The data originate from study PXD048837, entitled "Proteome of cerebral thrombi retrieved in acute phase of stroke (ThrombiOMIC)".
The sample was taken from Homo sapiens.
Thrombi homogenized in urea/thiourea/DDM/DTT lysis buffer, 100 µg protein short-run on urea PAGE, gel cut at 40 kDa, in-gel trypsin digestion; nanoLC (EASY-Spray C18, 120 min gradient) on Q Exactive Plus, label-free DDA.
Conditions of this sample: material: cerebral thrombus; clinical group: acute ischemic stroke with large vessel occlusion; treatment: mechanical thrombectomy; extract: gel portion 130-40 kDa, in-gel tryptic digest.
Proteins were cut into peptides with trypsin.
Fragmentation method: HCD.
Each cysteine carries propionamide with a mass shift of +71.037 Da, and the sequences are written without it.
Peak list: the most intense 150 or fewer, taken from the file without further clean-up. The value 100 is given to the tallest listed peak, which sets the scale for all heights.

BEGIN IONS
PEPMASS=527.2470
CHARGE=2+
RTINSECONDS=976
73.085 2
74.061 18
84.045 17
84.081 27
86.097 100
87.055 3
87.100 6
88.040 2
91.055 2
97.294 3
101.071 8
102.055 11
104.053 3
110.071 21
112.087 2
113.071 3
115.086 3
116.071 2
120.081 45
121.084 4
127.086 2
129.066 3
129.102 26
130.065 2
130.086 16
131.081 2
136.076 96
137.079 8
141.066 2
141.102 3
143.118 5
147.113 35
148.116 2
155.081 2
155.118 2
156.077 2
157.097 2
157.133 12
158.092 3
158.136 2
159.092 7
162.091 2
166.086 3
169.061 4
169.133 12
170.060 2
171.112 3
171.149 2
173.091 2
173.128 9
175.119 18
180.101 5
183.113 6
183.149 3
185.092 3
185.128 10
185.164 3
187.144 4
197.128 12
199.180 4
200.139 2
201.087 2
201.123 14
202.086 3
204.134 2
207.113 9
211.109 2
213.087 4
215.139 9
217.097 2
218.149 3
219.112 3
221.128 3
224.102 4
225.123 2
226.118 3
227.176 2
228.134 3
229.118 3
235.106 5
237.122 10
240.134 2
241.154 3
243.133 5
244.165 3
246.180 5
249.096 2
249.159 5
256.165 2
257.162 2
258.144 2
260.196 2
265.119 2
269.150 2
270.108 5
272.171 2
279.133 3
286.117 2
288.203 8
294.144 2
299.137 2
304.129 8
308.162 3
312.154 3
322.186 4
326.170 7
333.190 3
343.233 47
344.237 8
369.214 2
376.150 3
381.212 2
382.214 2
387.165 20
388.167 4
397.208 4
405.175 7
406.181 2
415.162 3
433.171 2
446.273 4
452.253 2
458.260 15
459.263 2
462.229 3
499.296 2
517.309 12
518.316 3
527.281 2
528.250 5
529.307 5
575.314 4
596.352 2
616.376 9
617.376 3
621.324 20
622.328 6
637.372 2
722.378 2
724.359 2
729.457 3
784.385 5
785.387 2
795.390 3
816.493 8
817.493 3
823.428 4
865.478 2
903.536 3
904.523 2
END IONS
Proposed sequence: (-17.03)-QGTYYDPVK
Probability correct: 0.99
Lower-ranked matches: none
Molecular formula: C49H68N10O16 | Precursor mass error: -1.9 ppm | Backbone bonds with an ion: 7 of 8 | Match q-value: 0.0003 | Measured neutral mass: 1052.479 Da
Labelled peaks:
mz,ion
147.113,y(1)
246.180,y(2)
343.233,y(3)
458.260,y(4)
621.324,y(5)
784.385,y(6)
169.061,b(2)
270.108,b(3)
433.171,b(4)
129.102,y(1)-H2O
130.086,y(1)-NH3
415.162,b(4)-H2O
84.045,a(1)
141.066,a(2)
405.175,a(4)
312.154,internal-DPV
376.150,internal-YDP
74.061,T immonium
84.081,K-NH3 immonium
88.040,D immonium
101.071,Q immonium
136.076,Y immonium
137.079,Y immonium isotope
148.116,y(1) isotope
344.237,y(3) isotope
406.181,a(4) isotope
459.263,y(4) isotope
622.328,y(5) isotope
785.387,y(6) isotope
Another precursor seems to contribute: FSSLVAATVR (2+), giving y(1) 175.119, b(2) 235.106, y(4) 446.273, y(5) 517.309, y(6) 616.376, y(7) 729.457, y(8) 816.493